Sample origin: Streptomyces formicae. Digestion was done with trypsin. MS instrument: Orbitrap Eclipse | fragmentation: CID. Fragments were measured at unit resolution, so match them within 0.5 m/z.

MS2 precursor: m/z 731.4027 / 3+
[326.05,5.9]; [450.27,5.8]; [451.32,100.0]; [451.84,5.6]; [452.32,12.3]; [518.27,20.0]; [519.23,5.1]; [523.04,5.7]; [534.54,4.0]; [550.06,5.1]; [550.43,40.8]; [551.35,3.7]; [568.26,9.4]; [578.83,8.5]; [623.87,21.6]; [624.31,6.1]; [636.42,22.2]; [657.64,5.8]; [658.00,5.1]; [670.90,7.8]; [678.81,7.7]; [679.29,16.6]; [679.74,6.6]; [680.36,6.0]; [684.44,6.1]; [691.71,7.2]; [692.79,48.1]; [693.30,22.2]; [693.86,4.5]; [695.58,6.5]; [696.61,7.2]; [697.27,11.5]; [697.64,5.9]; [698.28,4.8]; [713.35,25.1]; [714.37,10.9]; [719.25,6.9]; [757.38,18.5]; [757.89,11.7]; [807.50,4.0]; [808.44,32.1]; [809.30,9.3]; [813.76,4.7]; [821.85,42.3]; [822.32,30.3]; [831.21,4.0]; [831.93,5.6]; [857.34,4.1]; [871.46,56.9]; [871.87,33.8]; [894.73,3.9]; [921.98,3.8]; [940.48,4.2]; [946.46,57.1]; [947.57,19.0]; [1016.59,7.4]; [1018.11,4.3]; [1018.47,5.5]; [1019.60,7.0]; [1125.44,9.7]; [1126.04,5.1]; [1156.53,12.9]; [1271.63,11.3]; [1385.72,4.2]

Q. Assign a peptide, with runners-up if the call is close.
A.
#1 (tmtpro)-NVPDSEPLDIEEVK(tmtpro) (99%)

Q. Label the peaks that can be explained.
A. {"451.32": "y1", "550.43": "y2", "808.44": "y4", "623.87": "y8^2", "518.27": "b2", "946.46": "b6", "1156.53": "b8", "578.83": "b8^2", "1271.63": "b9", "636.42": "b9^2", "692.79": "b10^2", "757.38": "b11^2", "821.85": "b12^2", "871.46": "b13^2", "1018.47": "y6-H2O", "1019.60": "y6-NH3", "713.35": "b4-NH3", "679.29": "y3 or y9-H2O^2", "519.23": "b2 M+1", "551.35": "y2 M+1", "714.37": "b4-NH3 M+1", "809.30": "y4 M+1", "947.57": "b6 M+1"}